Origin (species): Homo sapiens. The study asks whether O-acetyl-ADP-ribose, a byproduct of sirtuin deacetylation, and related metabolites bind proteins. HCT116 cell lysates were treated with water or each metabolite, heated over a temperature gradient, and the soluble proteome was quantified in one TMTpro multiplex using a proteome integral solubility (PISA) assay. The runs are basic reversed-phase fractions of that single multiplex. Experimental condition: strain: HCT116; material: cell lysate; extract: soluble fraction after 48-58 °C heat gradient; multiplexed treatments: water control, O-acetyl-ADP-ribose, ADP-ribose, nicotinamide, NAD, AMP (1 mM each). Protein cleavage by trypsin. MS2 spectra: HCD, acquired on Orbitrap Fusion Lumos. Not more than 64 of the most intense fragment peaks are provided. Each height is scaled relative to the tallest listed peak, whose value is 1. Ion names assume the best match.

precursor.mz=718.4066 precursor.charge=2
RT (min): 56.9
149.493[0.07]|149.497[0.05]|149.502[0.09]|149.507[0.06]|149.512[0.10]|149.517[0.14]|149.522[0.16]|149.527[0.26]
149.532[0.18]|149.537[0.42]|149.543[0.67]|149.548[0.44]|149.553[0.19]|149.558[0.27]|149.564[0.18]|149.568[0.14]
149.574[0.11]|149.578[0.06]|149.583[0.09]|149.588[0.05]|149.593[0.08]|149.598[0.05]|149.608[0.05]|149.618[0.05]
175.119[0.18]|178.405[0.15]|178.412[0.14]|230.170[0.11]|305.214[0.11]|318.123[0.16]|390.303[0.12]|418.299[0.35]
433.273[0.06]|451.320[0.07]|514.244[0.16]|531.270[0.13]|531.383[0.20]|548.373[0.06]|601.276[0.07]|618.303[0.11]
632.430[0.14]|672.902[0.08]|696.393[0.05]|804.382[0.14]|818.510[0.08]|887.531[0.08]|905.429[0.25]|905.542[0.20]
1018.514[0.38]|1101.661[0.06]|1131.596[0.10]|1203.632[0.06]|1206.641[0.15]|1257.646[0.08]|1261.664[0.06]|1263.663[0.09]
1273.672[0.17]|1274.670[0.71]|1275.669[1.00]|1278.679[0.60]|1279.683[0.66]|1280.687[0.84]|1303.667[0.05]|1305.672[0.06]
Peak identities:
y1 175.119
intact tag 305.214
y2-NH3 318.123
a1 390.303
b1 418.299
y4-NH3 514.244
y4 531.270
b2 531.383
y5-NH3 601.276
y5 618.303
b3 632.430
y6 804.382
b4 818.510
b5-H2O 887.531
y7 905.429
b5 905.542
y8 1018.514
b7 1101.661
Sequence: [TMTpro]-LITWSPVC[Carbamidomethyl]R, 99%
Mods: a TMTpro tag on the N-terminus and carbamidomethylation on C8 | Elemental formula: C59[13C]7H107N15[15N]2O16S | Calculated mass: 1434.7978 Da | Error: +0.6 ppm | Bond coverage: 7 of 8 | Source protein: Glutathione peroxidase 1 (GPX1, P07203) | Protein positions: 149-157 | Precursor neutral mass: 1434.799 Da